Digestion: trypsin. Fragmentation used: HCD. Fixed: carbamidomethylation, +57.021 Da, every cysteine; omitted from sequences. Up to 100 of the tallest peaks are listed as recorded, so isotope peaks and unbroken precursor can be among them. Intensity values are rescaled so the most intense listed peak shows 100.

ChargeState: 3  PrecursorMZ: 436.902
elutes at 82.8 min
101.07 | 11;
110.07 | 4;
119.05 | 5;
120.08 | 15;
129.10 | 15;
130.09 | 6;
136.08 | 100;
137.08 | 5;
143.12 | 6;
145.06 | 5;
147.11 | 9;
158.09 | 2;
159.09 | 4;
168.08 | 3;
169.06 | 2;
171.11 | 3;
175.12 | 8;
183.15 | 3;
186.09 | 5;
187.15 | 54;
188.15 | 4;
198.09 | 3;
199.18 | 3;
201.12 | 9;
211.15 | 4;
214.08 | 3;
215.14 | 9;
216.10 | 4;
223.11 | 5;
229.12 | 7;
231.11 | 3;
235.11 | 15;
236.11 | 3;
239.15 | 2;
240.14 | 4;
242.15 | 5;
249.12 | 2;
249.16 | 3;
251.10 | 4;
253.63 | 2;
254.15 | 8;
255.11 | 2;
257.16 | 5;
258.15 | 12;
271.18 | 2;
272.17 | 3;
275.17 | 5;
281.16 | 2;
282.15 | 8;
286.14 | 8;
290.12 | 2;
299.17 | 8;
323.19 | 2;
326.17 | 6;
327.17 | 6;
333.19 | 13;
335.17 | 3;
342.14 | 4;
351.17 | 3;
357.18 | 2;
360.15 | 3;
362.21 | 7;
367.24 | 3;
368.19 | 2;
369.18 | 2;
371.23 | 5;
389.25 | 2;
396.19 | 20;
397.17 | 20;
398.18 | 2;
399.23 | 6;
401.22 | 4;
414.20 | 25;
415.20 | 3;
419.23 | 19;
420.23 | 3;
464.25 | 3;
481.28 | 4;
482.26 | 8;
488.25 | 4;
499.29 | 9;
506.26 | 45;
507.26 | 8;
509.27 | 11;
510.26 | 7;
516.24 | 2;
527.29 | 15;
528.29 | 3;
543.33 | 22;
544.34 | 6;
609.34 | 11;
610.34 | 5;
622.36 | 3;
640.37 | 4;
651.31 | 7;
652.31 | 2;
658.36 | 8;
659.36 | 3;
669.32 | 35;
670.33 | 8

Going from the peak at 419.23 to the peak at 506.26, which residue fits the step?
gap=87.03; residue=serine (S); residue mass=87.03

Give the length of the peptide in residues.
Residue count: 12.

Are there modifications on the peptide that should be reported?
No reportable modification.

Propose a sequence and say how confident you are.
QGIDILYSGSQK (prob. 0.99)

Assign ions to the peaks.
147.11 [y1], 275.17 [y2], 362.21 [y3], 419.23 [y4], 506.26 [y5], 253.63 [y5++], 669.32 [y6], 335.17 [y6++], 186.09 [b2], 299.17 [b3], 414.20 [b4], 527.29 [b5], 640.37 [b6], 129.10 [y1-H2O], 130.09 [y1-NH3], 257.16 [y2-H2O], 258.15 [y2-NH3], 401.22 [y4-H2O], 488.25 [y5-H2O], 651.31 [y6-H2O], 168.08 [b2-H2O], 169.06 [b2-NH3], 281.16 [b3-H2O], 282.15 [b3-NH3], 396.19 [b4-H2O], 397.17 [b4-NH3], 509.27 [b5-H2O], 510.26 [b5-NH3], 622.36 [b6-H2O], 101.07 [a1], 158.09 [a2], 271.18 [a3], 499.29 [a5], 143.12 [int GI-CO], 145.06 [int SG], 171.11 [int GI], 198.09 [int SQ-H2O], 201.12 [int ID-CO], 216.10 [int SQ], 223.11 [int YS-CO], 229.12 [int ID], 251.10 [int YS], 286.14 [int GID], 360.15 [int SGSQ], 399.23 [int GIDI], 136.08 [immonium Y], 137.08 [immonium Y isotope], 398.18 [b4-NH3 isotope], 415.20 [b4 isotope], 420.23 [y4 isotope], 507.26 [y5 isotope], 528.29 [b5 isotope], 670.33 [y6 isotope]